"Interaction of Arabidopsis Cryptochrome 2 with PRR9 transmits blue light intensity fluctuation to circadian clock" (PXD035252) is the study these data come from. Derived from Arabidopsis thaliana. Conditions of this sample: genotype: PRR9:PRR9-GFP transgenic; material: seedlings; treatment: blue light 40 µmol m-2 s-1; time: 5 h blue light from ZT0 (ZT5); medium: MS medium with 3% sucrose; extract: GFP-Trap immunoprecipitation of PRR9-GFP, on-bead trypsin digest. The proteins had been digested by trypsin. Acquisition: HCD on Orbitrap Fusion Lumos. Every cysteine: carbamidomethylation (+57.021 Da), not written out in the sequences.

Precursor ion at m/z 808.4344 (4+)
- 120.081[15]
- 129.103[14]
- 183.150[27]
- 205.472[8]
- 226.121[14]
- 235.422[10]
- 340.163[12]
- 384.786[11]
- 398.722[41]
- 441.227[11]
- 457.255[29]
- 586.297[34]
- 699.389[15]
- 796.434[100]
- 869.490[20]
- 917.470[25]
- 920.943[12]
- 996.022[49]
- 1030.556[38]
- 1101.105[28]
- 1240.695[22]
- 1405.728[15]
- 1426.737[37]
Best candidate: KVAASASSSQLPLPQNPKPSADFLPLEGGPAR
P(correct): 90%
Formula: C143H232N40O45 | Explained intensity: 78% | Bond coverage: 8 of 31 | Species: Arabidopsis thaliana
Fragment matches:
  457.255 y5
  586.297 y6 +E
  699.389 y7 +L
  796.434 y8 +P
  398.722 y8²⁺
  1426.737 y14
  996.022 y19²⁺
  1101.105 y21²⁺ +PL
  917.470 b10
  1030.556 b11 +L
  1240.695 b13 +PL
  226.121 int PQ
  340.163 int PQN
  120.081 imm(F)